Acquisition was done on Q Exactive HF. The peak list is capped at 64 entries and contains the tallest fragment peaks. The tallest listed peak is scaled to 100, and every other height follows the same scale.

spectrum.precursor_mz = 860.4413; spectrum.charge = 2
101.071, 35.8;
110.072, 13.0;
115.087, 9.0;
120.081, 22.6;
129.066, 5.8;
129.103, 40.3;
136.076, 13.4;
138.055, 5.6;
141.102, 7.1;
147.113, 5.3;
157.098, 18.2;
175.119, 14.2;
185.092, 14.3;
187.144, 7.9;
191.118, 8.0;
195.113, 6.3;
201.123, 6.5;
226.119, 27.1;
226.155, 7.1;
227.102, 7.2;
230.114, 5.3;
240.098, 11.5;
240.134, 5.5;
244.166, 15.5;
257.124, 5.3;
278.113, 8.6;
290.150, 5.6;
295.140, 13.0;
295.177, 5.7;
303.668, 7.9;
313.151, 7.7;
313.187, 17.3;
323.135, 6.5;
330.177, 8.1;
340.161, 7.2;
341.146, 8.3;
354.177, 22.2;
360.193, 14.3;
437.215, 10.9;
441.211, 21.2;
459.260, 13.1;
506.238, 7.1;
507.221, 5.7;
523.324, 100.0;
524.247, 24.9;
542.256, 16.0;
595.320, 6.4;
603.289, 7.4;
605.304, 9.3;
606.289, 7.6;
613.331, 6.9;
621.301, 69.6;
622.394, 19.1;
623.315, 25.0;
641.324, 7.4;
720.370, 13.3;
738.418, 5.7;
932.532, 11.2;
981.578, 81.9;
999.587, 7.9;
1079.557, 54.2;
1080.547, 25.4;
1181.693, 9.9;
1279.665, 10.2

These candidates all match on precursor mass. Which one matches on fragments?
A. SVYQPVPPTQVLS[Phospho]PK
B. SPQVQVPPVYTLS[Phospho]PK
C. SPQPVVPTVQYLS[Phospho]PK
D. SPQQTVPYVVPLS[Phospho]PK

D.

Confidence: 99%
Peak assignments: 101.07 [Imm-Q], 129.10 [y1-H2O], 136.08 [Imm-Y], 147.11 [y1], 157.10 [a2], 185.09 [b2], 201.12 [int. TV], 226.12 [int. PQ], 226.16 [y2-H2O], 230.11 [int. QT], 244.17 [y2], 257.12 [int. QQ], 295.14 [b3-H2O], 313.15 [b3], 313.19 [y3-H3PO4], 354.18 [int. PQQ], 360.19 [int. VPY], 441.21 [b4], 459.26 [int. VPYV], 506.24 [y4-H2O], 507.22 [y4-NH3], 523.32 [y5-H3PO4], 524.25 [y4], 542.26 [b5], 603.29 [y5-H2O], 613.33 [a6], 621.30 [y5], 622.39 [y6-H3PO4], 623.32 [b6-H2O], 641.32 [b6], 720.37 [y6], 981.58 [y9-H3PO4], 1079.56 [y9], 1080.55 [y9 M+1], 1181.69 [y11-H3PO4], 1279.67 [y11]